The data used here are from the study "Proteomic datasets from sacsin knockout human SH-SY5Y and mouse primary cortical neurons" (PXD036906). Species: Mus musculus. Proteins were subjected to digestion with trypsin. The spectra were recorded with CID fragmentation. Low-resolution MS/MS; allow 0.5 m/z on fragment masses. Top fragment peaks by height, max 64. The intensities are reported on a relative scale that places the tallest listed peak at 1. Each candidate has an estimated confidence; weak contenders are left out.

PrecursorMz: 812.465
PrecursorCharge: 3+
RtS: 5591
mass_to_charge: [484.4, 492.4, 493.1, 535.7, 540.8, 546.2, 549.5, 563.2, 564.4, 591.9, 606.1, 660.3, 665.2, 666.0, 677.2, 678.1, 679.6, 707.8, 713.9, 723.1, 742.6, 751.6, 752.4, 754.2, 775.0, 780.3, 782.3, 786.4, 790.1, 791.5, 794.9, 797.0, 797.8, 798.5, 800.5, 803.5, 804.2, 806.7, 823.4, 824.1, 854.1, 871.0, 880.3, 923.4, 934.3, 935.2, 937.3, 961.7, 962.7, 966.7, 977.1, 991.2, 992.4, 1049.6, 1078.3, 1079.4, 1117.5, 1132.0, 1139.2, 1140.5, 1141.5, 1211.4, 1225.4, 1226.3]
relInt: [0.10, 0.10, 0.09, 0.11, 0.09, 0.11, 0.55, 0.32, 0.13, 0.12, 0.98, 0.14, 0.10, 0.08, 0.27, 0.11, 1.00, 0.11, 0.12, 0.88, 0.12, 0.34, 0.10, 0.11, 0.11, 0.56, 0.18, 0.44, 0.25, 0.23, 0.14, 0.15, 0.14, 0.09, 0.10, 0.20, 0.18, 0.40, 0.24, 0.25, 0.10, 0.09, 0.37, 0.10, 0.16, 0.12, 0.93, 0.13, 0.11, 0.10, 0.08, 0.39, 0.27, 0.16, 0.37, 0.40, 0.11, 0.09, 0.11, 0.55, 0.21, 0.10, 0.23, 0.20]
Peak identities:
y4 563.2
y5 677.2
y8 934.3
y9 991.2
y10 1078.3
y11 1225.4
b7^2+ 549.5
b9^2+ 679.6
b10^2+ 723.1
b11^2+ 751.6
b12^2+ 780.3
b13^2+ 823.4
b14^2+ 880.3
b15^2+ 937.3
b17^2+ 1049.6
b10-18^2+ 713.9
b14-18^2+ 871.0
y4 iso1 564.4
y5 iso1 678.1
y8 iso1 935.2
y9 iso1 992.4
y11 iso1 1226.3
Interpretation: (tmt)-FQRPLLLLFSGGSINPQYR (high)
Modifications: a TMT 6/10/11-plex tag on the N-terminus | Calculated mass: 2434.3688 Da | Bond coverage: 10 of 18 | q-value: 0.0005 | Protein: Thioredoxin domain-containing protein 16 (Txndc16, Q7TN22) | Residues: 629-647 | Organism: Mus musculus | Measured neutral mass: 2434.373 Da | Residues the ladder does not order: F1-L7, P16-Q17, Y18-R19